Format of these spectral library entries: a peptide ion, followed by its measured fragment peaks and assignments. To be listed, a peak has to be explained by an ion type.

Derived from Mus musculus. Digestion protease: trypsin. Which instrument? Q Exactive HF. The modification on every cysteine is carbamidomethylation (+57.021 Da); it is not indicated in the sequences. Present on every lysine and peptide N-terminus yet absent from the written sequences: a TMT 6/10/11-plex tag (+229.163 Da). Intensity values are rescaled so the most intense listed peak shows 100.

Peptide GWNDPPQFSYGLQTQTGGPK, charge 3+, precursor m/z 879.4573
120.081[15] = imm. F; 136.076[19] = imm. Y;
185.092[2] = int(DP-CO); 195.113[2] = int(PP);
212.103[10] = int(GGP); 213.087[7] = int(DP);
226.119[8] = int(PQ); 230.113[3] = int(QT);
230.170[62] = intact tag; 242.150[2] = int(LQ);
323.171[11] = int(PPQ); 376.276[19] = y1;
470.240[3] = int(PPQF); 473.271[3] = b2;
473.329[27] = y2; 530.349[10] = y3;
587.315[15] = b3; 587.372[25] = y4;
684.329[3] = b4-H2O; 685.315[2] = b4-NH3;
688.420[20] = y5; 702.341[100] = b4;
799.392[10] = b5; 799.449[7] = y6-NH3;
816.478[3] = y6; 917.526[6] = y7;
1024.507[6] = b7; 1171.573[2] = b8;
1258.606[2] = b9
Certainty: high